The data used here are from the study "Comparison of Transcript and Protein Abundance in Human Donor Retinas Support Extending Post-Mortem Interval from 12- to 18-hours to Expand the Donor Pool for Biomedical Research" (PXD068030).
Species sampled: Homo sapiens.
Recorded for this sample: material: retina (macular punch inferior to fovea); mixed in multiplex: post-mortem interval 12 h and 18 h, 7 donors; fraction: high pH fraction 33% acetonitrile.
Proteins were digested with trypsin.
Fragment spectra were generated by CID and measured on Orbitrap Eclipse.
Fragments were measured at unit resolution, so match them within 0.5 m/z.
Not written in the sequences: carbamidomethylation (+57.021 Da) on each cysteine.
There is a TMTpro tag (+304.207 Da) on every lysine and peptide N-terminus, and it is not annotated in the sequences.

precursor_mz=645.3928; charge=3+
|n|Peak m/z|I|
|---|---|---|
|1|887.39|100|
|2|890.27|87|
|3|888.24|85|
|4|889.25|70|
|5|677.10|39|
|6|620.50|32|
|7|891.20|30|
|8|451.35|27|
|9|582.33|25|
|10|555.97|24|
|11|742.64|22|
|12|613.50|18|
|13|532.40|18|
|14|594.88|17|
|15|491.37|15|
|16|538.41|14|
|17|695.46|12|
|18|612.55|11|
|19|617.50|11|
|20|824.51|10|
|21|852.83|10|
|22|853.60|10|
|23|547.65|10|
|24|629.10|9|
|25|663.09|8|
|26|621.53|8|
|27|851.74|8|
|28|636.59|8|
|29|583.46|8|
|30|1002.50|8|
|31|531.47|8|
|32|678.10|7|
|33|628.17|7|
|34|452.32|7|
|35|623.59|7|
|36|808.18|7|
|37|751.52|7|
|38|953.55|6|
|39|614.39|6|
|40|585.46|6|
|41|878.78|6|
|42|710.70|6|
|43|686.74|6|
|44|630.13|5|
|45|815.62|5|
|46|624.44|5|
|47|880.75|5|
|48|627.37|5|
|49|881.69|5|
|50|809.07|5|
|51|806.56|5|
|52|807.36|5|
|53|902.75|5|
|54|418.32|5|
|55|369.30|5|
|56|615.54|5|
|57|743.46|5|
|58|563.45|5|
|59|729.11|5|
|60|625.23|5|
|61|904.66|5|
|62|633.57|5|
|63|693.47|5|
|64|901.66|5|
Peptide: KMLEEIMK [99%]
Modified residues: only the fixed ones; Chemical formula: C68[13C]21H155N13[15N]6O22S2; Error: +0.2 ppm; Share of listed intensity explained: 24%; Species: Homo sapiens
Assigned peaks: 451.35: y1; 452.32: y1 M+1; 491.37: b3^2; 555.97: b4^2; 582.33: y2; 583.46: y2 M+1; 620.50: b5^2; 677.10: b6^2; 695.46: y3; 742.64: b7^2; 824.51: y4; 953.55: y5